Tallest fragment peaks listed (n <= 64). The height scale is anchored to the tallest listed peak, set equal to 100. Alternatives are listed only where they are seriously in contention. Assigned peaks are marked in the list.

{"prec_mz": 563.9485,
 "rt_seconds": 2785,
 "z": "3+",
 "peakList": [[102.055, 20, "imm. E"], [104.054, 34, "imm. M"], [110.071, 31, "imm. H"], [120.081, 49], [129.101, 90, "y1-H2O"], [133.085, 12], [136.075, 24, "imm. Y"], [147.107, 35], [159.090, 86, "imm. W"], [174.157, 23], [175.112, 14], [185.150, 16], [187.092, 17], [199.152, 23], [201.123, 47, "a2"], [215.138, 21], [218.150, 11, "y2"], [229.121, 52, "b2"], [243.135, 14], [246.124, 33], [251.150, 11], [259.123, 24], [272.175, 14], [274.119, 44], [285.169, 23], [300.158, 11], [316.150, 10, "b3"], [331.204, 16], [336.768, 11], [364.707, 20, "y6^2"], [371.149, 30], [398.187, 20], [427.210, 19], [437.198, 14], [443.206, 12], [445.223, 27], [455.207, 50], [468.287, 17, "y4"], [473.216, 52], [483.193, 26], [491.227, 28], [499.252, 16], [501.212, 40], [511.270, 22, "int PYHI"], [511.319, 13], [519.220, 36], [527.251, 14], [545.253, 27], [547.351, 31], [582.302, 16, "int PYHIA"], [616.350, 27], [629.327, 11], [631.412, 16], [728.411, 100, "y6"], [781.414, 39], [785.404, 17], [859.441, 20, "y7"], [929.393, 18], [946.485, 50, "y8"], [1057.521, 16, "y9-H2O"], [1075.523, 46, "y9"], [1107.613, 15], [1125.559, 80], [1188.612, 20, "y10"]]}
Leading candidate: LDSWIESMPYHIAK (confidence 0.99)
Modified residues: none | Intensity explained: 40% | Neutral mass: 1688.824 Da

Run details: Digestion: trypsin.